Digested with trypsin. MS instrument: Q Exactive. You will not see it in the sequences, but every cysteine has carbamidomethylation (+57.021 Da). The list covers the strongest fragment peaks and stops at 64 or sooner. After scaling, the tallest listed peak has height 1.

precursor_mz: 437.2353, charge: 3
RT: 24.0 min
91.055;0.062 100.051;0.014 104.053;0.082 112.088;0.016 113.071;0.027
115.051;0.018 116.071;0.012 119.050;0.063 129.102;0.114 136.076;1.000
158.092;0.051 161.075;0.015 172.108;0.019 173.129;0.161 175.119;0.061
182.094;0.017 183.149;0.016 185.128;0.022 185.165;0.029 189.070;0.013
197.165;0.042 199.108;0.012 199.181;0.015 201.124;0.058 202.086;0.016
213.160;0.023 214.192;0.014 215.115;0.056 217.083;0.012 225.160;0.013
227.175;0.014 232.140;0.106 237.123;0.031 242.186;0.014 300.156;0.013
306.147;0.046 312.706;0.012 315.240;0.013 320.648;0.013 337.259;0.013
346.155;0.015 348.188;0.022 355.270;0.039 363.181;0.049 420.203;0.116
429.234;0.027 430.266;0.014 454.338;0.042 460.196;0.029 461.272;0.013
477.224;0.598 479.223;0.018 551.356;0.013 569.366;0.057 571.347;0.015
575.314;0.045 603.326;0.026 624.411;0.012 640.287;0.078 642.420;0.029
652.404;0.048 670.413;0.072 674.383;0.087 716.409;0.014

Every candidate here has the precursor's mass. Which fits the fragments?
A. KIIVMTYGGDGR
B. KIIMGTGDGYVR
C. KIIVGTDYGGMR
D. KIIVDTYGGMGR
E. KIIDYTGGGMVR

D fits best. Compare the matched b and y ions: 5 for A, 3 for B, 7 for C, 13 for D and 3 for E.

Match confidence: 99%
Ions assigned: [(104.05, "Imm-M"), (112.09, "Imm-R-NH3"), (115.05, "GG internal"), (136.08, "Imm-Y"), (158.09, "y1-NH3"), (161.08, "GM-CO internal"), (175.12, "y1"), (182.09, "y3++"), (185.17, "IV-CO internal"), (189.07, "GM internal"), (199.18, "II-CO internal"), (213.16, "IV internal"), (214.19, "a2"), (215.12, "y2-NH3"), (217.08, "DT internal"), (225.16, "b2-NH3"), (227.18, "II internal"), (232.14, "y2"), (242.19, "b2"), (320.65, "y6++"), (337.26, "b3-H2O"), (346.16, "y3-NH3"), (355.27, "b3"), (363.18, "y3"), (420.20, "y4"), (429.23, "IVDT internal"), (454.34, "b4"), (460.20, "y5-NH3"), (477.22, "y5"), (551.36, "b5-H2O"), (569.37, "b5"), (640.29, "y6"), (642.42, "a6"), (652.40, "b6-H2O"), (670.41, "b6")]